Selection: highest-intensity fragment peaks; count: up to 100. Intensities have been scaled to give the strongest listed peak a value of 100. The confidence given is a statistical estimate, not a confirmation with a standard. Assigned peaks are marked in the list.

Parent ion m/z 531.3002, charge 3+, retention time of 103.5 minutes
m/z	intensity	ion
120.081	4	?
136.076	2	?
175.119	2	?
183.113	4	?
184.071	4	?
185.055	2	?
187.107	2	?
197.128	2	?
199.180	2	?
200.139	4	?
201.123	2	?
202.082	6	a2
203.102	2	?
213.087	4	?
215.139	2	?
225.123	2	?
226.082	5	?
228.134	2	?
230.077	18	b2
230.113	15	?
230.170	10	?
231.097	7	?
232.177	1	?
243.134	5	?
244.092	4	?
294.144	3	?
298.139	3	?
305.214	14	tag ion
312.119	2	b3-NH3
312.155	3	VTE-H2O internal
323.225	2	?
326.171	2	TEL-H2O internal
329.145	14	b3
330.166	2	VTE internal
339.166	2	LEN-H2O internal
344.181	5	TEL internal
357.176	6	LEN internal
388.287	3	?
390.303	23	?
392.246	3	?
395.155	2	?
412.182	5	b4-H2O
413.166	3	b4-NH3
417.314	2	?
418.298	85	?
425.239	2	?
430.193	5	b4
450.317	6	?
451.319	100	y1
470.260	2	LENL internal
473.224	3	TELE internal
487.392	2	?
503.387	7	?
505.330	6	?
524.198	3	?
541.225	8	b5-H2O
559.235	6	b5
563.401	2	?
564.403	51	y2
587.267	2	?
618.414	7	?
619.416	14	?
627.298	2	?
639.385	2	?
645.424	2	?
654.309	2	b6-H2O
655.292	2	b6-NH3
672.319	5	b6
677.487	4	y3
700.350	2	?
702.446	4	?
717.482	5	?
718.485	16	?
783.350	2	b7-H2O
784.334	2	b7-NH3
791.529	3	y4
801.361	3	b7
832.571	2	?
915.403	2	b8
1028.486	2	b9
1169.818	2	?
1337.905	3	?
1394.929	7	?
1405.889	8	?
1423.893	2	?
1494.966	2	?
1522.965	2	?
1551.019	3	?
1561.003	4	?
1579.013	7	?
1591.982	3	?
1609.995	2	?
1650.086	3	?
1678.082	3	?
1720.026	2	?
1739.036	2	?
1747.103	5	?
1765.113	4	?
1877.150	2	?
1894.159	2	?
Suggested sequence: NDVTELENLIK(+304.21) - confident, 99%
Mods: a TMTpro tag on K11 | Monoisotopic mass: 1590.8789 Da | Bonds covered: 9 of 10 | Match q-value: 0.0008 | Source protein: Swi5-dependent recombination DNA repair protein 1 homolog (Sfr1, Q8BP27) | Location: 256-266 | Taxon: Mus musculus

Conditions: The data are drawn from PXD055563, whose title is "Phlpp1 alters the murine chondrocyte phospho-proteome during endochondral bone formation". Biological source: Mus musculus. Experimental condition: material: chondrocytes; extract: total protein (unenriched); fraction: 04. The proteins had been digested by trypsin. Measurements were performed with Orbitrap Fusion Lumos as the instrument.